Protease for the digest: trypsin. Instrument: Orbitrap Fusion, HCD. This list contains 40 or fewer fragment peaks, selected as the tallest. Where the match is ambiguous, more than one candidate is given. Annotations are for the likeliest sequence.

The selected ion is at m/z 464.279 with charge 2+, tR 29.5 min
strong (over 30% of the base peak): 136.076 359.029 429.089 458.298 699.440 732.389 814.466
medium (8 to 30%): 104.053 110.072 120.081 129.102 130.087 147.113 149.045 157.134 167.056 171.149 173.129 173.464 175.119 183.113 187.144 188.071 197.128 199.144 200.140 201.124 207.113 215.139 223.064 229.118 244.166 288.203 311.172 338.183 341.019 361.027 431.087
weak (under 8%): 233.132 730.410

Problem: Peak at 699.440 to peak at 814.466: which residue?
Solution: Spacing 115.026 -> asparagine (N) with deamidation, residue mass 115.027.

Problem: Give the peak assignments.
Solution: 129.10 -> y1-H2O; 130.09 -> y1-NH3; 147.11 -> y1; 201.12 -> a2; 229.12 -> b2; 458.30 -> y4; 699.44 -> y7; 814.47 -> y8

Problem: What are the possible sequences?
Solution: {"LN(+0.98)GALPTIK": 0.99}

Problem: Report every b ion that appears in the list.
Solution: b2.

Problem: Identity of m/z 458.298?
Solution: Peak m/z 458.298 -> y4: the last 4 residues (PTIK), charge 1+.

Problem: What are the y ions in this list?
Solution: y1, y4, y7 and y8.